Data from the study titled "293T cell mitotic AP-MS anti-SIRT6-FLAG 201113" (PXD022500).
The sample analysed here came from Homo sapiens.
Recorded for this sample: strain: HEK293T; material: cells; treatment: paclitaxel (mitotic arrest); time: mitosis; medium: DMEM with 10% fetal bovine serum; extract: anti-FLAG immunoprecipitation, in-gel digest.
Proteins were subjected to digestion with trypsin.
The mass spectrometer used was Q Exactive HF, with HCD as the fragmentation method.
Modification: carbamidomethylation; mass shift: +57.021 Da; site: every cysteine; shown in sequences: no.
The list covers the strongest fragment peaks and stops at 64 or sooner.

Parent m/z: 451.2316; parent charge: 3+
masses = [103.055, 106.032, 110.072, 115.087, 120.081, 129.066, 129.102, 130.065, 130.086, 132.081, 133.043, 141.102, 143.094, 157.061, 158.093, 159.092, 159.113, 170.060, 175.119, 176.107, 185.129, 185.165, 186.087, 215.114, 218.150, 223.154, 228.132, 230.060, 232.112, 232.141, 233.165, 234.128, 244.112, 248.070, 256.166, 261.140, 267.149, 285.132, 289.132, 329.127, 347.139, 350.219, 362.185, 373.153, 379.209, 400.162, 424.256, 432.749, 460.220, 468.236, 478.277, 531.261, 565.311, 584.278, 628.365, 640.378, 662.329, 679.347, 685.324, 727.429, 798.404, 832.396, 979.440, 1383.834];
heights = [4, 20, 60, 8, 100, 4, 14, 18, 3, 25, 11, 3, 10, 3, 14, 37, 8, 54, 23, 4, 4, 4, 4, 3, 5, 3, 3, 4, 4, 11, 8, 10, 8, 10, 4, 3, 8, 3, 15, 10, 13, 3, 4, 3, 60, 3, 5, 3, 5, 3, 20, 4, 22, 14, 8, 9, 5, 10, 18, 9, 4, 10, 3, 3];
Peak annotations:
ion	m/z
y1 +R	175.119
y2 +G	232.141
y3 +F	379.209
y4 +V	478.277
y5 +S	565.311
y6 +N	679.347
b2 +CS	248.070
b3 +V	347.139
b4 +L	460.220
b5 +A	531.261
y1-NH3	158.093
y2-NH3	215.114
y3-NH3	362.185
y6-NH3	662.329
b2-H2O	230.060
b3-H2O	329.127
a1	133.043
internal LA	185.129
internal AN	186.087
internal LAA	256.166
imm(F)	120.081
Candidate peptides:
1. CSVLAAANSVFGR (secure)
Calculated monoisotopic mass: 1350.6714 Da | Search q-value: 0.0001 | Protein match: DNA replication licensing factor MCM5 (MCM5, P33992)